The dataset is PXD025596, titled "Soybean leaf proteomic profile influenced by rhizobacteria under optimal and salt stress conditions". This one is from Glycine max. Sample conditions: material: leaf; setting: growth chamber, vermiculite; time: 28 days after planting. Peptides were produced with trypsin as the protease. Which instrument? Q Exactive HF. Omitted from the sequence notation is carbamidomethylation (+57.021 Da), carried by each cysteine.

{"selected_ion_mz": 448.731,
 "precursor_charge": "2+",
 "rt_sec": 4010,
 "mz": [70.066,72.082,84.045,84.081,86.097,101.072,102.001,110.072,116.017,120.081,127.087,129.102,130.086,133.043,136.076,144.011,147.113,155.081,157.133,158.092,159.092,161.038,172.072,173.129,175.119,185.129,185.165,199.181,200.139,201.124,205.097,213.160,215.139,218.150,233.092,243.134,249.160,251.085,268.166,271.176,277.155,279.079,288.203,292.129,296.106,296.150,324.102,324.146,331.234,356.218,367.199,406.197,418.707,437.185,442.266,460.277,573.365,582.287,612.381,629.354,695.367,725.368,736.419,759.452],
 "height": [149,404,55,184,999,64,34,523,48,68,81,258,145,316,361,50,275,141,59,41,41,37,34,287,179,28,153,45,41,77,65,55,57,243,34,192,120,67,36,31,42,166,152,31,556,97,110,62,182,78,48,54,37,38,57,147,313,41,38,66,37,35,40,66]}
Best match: CYIELAK
Probability correct: 0.99
Modified residues: only the fixed ones
Formula: C40H65N9O12S
Backbone bonds with an ion: 6 of 6
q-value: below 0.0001
Measured neutral mass: 895.447 Da
Residues whose order the peaks leave open: none
Assignments: 84.045: imm E-H2O; 84.081: imm K-NH3; 86.097: imm L/I; 129.102: y(1)-H2O; 130.086: y(1)-NH3; 133.043: a(1); 136.076: imm Y; 147.113: y(1); 157.133: internal LA-CO; 185.129: internal LA; 200.139: y(2)-H2O; 201.124: y(2)-NH3; 215.139: internal IE-CO; 218.150: y(2); 243.134: internal IE; 249.160: internal YI-CO; 277.155: internal YI; 296.106: a(2); 324.102: b(2); 331.234: y(3); 356.218: internal IEL; 406.197: internal YIE; 437.185: b(3); 442.266: y(4)-H2O; 460.277: y(4); 573.365: y(5); 736.419: y(6)